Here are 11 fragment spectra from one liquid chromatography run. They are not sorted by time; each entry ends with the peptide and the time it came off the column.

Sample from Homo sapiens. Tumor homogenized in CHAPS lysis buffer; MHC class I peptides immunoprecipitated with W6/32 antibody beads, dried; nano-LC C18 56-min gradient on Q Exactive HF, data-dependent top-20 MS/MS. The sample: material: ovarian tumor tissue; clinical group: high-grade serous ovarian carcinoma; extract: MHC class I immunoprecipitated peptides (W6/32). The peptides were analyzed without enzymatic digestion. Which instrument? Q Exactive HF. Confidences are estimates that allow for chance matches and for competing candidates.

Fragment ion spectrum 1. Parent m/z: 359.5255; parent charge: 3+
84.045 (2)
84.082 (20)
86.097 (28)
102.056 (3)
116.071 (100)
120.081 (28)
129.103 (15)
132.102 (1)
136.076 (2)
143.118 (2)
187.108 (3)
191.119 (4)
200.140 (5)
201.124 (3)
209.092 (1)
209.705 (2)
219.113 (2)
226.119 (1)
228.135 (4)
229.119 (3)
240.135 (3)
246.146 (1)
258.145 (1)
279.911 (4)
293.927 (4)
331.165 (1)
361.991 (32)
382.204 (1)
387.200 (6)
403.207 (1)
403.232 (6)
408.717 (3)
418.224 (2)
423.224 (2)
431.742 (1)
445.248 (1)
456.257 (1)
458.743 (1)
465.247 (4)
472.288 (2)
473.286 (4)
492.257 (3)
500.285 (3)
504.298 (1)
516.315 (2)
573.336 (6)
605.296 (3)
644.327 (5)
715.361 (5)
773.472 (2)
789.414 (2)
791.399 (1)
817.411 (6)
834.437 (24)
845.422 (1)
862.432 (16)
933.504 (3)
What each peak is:
84.045	imm E-H2O
84.082	imm K-NH3
102.056	imm E
116.071	y1
120.081	imm F
191.119	int. FA-CO
219.113	int. FA
240.135	b2-H2O
258.145	b2
387.200	b6-H2O++
644.327	b5
791.399	b6
834.437	a7
862.432	b7
Call: KEKEEFAVP
Reliability: 0.99
Runners-up: -
Recorded at 53.5 min

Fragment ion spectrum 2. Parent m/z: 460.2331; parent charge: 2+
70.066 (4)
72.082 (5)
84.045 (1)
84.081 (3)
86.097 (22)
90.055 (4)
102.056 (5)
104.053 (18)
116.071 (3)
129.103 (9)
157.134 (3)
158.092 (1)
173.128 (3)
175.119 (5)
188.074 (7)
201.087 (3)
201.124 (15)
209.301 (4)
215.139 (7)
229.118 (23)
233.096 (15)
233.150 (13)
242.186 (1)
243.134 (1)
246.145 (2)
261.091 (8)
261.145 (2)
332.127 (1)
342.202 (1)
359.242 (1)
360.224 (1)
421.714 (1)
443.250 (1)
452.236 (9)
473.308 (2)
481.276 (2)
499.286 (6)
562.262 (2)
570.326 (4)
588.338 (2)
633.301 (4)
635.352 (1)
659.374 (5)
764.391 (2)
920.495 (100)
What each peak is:
84.045	imm E-H2O
84.081	imm K-NH3
86.097	imm L/I
90.055	y1
102.056	imm E
104.053	imm M
233.096	a2
261.091	b2
332.127	b3
360.224	y4
473.308	y5
570.326	y6-H2O
588.338	y6
659.374	y7
Call: MEADLKAAA
Reliability: 0.99
Runners-up: -
Recorded at 38.3 min

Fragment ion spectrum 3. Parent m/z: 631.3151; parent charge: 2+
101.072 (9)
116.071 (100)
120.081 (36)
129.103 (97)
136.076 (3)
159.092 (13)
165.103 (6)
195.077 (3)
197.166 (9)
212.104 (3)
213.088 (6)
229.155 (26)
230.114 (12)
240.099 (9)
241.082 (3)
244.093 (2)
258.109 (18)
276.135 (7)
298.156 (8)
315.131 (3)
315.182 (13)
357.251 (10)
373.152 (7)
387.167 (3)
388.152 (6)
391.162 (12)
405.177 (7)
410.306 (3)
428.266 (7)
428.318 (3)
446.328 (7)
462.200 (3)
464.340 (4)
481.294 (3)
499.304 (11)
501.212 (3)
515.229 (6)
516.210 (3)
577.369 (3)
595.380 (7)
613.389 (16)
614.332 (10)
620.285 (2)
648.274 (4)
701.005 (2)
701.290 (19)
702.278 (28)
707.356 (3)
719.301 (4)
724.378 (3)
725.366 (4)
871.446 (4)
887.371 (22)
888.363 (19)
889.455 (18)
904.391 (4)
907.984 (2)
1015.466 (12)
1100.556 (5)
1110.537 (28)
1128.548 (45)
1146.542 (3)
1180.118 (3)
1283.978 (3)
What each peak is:
101.072	a1
116.071	y1
120.081	imm F
159.092	imm W
229.155	y2
230.114	a2
240.099	b2-H2O
241.082	b2-NH3
244.093	int. QD
258.109	b2
276.135	int. FQ
315.131	int. QDA
315.182	int. WK
357.251	y3
373.152	int. DAW
387.167	b3-H2O
388.152	b3-NH3
391.162	int. FQD
405.177	b3
428.266	int. WKL
462.200	int. FQDA
499.304	int. AWKL
501.212	int. QDAW
515.229	b4-H2O
516.210	b4-NH3
701.290	b6-H2O
702.278	b6-NH3
719.301	b6
887.371	b7-H2O
888.363	b7-NH3
1015.466	b8-H2O
1128.548	b9-H2O
Call: QEFQDAWKLP
Reliability: 0.99
Runners-up: -
Recorded at 91.4 min

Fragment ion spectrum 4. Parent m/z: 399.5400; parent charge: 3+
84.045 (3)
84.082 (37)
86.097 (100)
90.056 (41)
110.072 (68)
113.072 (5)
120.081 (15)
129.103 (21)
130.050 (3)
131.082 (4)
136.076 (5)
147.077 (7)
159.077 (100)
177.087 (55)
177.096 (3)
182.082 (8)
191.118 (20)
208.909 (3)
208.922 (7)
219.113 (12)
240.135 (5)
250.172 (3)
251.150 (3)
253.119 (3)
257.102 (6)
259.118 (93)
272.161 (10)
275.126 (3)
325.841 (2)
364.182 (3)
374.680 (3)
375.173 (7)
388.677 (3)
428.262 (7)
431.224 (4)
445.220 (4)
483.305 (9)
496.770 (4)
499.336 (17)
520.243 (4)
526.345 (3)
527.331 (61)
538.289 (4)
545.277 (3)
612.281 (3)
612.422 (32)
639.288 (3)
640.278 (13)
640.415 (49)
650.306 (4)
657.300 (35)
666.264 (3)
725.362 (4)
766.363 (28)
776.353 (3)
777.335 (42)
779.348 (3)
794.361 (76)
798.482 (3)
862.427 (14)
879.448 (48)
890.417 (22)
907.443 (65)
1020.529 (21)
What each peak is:
84.045	imm E-H2O
84.082	imm K-NH3
86.097	imm L/I
90.056	y1
110.072	imm H
120.081	imm F
159.077	y2-H2O
177.087	y2
240.135	b2-H2O
251.150	int. HL
272.161	y3-H2O
275.126	int. HH
388.677	b6-H2O++
445.220	b7-H2O++
520.243	b4
545.277	b9-H2O++
639.288	b5-H2O
640.278	b5-NH3
657.300	b5
766.363	a6
776.353	b6-H2O
777.335	b6-NH3
794.361	b6
879.448	a7
890.417	b7-NH3
907.443	b7
1020.529	b8
Call: KEFDHHLLSA
Reliability: 0.99
Runners-up: -
Recorded at 45.4 min

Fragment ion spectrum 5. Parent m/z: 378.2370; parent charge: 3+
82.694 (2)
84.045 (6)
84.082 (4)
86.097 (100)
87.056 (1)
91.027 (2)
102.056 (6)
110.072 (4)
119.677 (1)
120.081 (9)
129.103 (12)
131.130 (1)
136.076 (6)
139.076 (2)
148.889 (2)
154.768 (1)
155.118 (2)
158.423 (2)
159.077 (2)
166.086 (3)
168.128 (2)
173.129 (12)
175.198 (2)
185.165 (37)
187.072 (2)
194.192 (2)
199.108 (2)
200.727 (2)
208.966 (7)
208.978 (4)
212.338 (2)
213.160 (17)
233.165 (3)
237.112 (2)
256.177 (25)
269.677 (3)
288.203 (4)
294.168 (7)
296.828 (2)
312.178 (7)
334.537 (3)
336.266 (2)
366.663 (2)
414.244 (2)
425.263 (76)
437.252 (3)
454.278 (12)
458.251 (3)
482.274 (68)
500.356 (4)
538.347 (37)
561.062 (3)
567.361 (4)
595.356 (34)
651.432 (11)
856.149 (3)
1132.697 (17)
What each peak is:
84.045	imm E-H2O
86.097	imm L/I
102.056	imm E
110.072	imm H
256.177	b2
269.677	y4++
288.203	y2
294.168	int. HR
425.263	y3
454.278	a4
482.274	b4
538.347	y4
567.361	a5
595.356	b5
651.432	y5
1132.697	precursor
Call: RVPELLHRL
Reliability: 0.99
Runners-up: -
Recorded at 64.6 min

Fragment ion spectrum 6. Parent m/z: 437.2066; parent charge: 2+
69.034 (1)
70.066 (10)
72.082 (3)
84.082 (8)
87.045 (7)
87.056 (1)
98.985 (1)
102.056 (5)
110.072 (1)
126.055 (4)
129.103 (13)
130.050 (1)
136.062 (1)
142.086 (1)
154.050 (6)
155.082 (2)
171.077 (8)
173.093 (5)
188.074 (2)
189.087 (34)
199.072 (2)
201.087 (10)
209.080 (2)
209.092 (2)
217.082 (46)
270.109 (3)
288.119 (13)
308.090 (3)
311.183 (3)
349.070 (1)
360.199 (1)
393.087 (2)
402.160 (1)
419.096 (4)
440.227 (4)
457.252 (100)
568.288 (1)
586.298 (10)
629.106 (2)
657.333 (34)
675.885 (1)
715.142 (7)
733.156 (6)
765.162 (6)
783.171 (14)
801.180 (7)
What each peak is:
70.066	imm P
102.056	imm E
155.082	int. PG
173.093	int. EA-CO
189.087	a2
199.072	b2-H2O
201.087	int. EA
217.082	b2
270.109	b3-H2O
288.119	b3
311.183	int. PGR
360.199	y4
440.227	y5-NH3
457.252	y5
568.288	y6-H2O
586.298	y6
657.333	y7
Call: SEAEPGRGA
Reliability: 0.99
Runners-up: -
Recorded at 11.9 min

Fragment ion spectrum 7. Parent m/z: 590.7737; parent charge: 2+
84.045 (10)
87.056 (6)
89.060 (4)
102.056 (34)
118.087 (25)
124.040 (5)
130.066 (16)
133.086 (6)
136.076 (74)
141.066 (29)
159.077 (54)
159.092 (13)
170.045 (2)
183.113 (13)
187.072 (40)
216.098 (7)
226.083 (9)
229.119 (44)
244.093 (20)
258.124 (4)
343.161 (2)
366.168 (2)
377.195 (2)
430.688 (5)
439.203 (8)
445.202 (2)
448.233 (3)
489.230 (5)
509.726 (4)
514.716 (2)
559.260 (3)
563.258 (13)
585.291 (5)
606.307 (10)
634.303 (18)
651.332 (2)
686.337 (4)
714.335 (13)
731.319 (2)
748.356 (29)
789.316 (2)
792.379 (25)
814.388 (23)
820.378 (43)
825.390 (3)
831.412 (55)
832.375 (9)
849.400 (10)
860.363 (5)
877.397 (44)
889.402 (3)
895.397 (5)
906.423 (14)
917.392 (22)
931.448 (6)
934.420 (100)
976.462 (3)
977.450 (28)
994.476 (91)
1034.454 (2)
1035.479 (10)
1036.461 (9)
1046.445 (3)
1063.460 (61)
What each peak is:
84.045	imm E-H2O
87.056	imm N
102.056	imm E
118.087	y1
136.076	imm Y
159.077	a2
159.092	imm W
187.072	b2
216.098	int. NE-CO
226.083	int. NE-H2O
229.119	y2-H2O
244.093	int. NE
258.124	int. AW
343.161	y3-H2O
377.195	int. YGR
448.233	int. YGRA
489.230	y8-NH3++
563.258	b5
634.303	b6
792.379	a7
814.388	y7-NH3
820.378	b7
831.412	y7
906.423	a8
917.392	b8-NH3
934.420	b8
976.462	y8-H2O
977.450	y8-NH3
994.476	y8
1046.445	b9-NH3
1063.460	b9
Call: GEYGRAWNEV
Reliability: 0.99
Runners-up: -
Recorded at 59.2 min

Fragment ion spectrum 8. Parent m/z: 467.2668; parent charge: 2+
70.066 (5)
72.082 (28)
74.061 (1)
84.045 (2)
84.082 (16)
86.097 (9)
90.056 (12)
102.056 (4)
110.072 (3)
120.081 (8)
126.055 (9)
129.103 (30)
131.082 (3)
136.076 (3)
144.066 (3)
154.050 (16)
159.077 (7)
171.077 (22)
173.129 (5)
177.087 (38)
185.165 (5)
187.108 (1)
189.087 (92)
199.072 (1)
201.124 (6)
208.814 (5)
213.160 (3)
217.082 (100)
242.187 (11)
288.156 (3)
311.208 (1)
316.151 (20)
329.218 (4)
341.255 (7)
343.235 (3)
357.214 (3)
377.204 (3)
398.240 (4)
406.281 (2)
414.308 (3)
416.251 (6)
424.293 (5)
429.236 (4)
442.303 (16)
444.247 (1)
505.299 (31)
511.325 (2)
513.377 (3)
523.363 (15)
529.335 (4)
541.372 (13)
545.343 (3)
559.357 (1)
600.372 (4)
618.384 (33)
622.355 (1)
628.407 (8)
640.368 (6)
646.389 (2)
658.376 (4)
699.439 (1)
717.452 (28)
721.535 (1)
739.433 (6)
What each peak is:
72.082	imm V
74.061	imm T
84.045	imm E-H2O
84.082	imm K-NH3
86.097	imm L/I
90.056	y1
102.056	imm E
159.077	y2-H2O
173.129	int. TV-CO
177.087	y2
185.165	int. VL-CO
187.108	int. VS
189.087	a2
199.072	b2-H2O
201.124	int. TV
213.160	int. VL
217.082	b2
242.187	int. LK
288.156	a3
311.208	int. KTV-H2O
316.151	b3
329.218	int. KTV
341.255	int. VLK
343.235	int. LKT
377.204	y4
416.251	int. KTVS
429.236	b4
442.303	int. VLKT
505.299	y5
600.372	y6-H2O
618.384	y6
640.368	b6-H2O
658.376	b6
699.439	y7-H2O
717.452	y7
739.433	b7-H2O
Call: SEVLKTVSA
Reliability: 0.99
Runners-up: -
Recorded at 41.8 min

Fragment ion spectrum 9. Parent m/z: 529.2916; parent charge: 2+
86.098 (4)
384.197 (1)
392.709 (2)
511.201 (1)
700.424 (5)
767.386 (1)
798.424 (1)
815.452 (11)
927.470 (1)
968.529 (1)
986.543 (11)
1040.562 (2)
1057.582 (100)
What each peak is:
86.098	imm L/I
384.197	b6-NH3++
392.709	b6++
700.424	y6
767.386	b6-NH3
798.424	y7-NH3
815.452	y7
927.470	y8-NH3
968.529	b8
1057.582	precursor
Call: IEDRNRIAA
Reliability: 0.99
Runners-up: -
Recorded at 23.5 min

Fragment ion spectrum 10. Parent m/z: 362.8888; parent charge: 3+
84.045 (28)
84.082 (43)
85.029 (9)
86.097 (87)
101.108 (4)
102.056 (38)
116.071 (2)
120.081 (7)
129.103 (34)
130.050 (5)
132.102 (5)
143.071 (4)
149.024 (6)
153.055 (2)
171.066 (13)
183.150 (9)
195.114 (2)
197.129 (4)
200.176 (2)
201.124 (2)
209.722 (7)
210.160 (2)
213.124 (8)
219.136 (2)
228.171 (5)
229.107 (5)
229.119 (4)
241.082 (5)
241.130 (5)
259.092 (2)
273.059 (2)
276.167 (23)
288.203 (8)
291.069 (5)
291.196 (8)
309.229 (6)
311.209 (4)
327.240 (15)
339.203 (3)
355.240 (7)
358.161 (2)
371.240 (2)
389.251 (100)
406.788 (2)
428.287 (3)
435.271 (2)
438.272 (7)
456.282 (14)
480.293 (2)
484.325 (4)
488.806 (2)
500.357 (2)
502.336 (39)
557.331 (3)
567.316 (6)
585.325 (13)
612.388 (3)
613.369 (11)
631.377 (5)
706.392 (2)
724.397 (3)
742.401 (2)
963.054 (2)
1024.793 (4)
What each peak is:
84.045	imm E-H2O
84.082	imm K-NH3
86.097	imm L/I
101.108	a1
102.056	imm E
132.102	y1
200.176	a2
201.124	int. VE-CO
210.160	b2-H2O
228.171	b2
229.119	int. VE
241.082	int. EE-H2O
259.092	int. EE
288.203	y2
309.229	b3-H2O
327.240	b3
358.161	int. VEE
371.240	y3-H2O
389.251	y3
428.287	a4
438.272	b4-H2O
456.282	b4
484.325	y4-H2O
502.336	y4
557.331	a5
567.316	b5-H2O
585.325	b5
613.369	y5-H2O
631.377	y5
Call: KVVEELTRI
Reliability: 0.99
Runners-up: -
Recorded at 59.1 min

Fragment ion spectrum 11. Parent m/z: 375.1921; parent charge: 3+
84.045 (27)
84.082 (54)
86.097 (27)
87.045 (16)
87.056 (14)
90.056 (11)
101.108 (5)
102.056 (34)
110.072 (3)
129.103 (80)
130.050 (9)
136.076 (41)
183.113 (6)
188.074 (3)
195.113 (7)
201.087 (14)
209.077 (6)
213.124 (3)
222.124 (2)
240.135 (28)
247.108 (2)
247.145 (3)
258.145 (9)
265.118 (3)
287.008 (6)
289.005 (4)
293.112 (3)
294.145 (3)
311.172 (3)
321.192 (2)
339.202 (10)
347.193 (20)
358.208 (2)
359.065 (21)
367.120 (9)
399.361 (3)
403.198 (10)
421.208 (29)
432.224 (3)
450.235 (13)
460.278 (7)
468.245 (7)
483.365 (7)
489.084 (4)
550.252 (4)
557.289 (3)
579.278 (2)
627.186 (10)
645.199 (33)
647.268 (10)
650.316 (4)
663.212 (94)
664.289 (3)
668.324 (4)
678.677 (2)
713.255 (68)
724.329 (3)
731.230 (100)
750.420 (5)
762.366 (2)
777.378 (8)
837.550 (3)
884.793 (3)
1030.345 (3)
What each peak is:
84.045	imm E-H2O
84.082	imm K-NH3
86.097	imm L/I
87.056	imm N
90.056	y1
101.108	a1
102.056	imm E
136.076	imm Y
201.087	y2-H2O
240.135	b2-H2O
258.145	b2
347.193	y3
403.198	b3-H2O
421.208	b3
460.278	y4
550.252	b4
557.289	y5-NH3
647.268	b5-NH3
664.289	b5
777.378	b6
Call: KEYENLKEA
Reliability: 0.99
Runners-up: -
Recorded at 26.5 min